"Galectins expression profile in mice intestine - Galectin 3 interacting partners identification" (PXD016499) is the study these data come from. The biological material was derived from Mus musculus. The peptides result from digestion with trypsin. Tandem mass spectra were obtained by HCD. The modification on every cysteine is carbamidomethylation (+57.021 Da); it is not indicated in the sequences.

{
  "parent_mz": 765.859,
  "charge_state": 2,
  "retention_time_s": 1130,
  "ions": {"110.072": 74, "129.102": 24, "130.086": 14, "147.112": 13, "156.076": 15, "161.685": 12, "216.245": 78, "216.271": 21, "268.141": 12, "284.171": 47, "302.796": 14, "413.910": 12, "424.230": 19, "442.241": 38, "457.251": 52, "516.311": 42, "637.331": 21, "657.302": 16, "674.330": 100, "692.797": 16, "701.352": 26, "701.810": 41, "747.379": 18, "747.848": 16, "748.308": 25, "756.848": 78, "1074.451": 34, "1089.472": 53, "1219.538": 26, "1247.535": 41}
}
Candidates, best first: {"ATQRPPYCDGTHK": "90%"}
Calculated mass: 1529.7045 Da | Bonds covered: 4 of 12 | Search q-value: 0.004 | Measured neutral mass: 1529.703 Da
Labelled peaks:
* 147.11 = y1+ +K
* 284.17 = y2+ +H
* 442.24 = y4+ +GT
* 1074.45 = y9+
* 457.25 = b4+
* 1089.47 = b9+
* 1247.54 = b11+ +GT
* 692.80 = b12++ +H
* 129.10 = y1-H2O+
* 130.09 = y1-NH3+
* 424.23 = y4-H2O+
* 1219.54 = a11+
* 756.85 = parent-H2O++
* 110.07 = imm(H)